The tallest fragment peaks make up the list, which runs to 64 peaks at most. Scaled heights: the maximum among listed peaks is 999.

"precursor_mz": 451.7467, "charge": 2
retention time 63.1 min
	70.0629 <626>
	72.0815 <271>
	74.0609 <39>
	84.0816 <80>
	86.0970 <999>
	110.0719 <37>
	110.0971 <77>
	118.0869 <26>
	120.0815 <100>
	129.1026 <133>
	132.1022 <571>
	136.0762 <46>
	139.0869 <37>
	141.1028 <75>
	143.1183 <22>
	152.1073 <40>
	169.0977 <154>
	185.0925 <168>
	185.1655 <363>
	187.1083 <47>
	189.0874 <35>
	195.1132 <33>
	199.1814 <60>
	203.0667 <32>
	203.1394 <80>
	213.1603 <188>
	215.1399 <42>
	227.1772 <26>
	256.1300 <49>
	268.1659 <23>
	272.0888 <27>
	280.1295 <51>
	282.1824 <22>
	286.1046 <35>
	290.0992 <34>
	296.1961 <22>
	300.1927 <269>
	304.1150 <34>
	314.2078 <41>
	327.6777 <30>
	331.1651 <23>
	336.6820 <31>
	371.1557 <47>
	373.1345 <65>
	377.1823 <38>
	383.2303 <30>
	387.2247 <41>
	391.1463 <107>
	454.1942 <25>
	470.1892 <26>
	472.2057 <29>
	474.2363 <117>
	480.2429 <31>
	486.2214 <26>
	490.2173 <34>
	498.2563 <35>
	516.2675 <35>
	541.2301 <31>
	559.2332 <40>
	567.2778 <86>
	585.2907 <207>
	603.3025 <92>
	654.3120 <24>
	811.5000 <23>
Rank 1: VLTSDSPAL
P(correct): 0.99
Mods: none; Chemical formula: C39H67N9O15; Precursor error: +3.5 ppm; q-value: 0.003; Protein's organism: Homo sapiens; Residues the ladder does not order: V1-L2, S4-D5
Annotation:
ion	m/z
y1	132.1022
y2	203.1394
y3	300.1927
y4	387.2247
b2	213.1603
b3	314.2078
b5	516.2675
b6	603.3025
y3-H2O	282.1824
b3-H2O	296.1961
b4-H2O	383.2303
b5-H2O	498.2563
b6-H2O	585.2907
a2	185.1655
int PA-CO	141.1028
int PA	169.0977
int SP	185.0925
int TS	189.0874
int SD	203.0667
int LT	215.1399
int SPA	256.1300
int SDS-H2O	272.0888
int TSD-H2O	286.1046
int SDS	290.0992
int TSD	304.1150
int DSPA	371.1557
int TSDS	391.1463
Imm-V	72.0815
Imm-T	74.0609
Imm-L/I	86.0970

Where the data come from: This one is from Homo sapiens. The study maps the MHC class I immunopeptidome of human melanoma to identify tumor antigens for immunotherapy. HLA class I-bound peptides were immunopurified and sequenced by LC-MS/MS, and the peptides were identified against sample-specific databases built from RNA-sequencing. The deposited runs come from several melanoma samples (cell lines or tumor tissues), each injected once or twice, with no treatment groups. The sample: extract: MHC class I immunoprecipitated peptides. Protease: none. Spectra were acquired on orbitrap.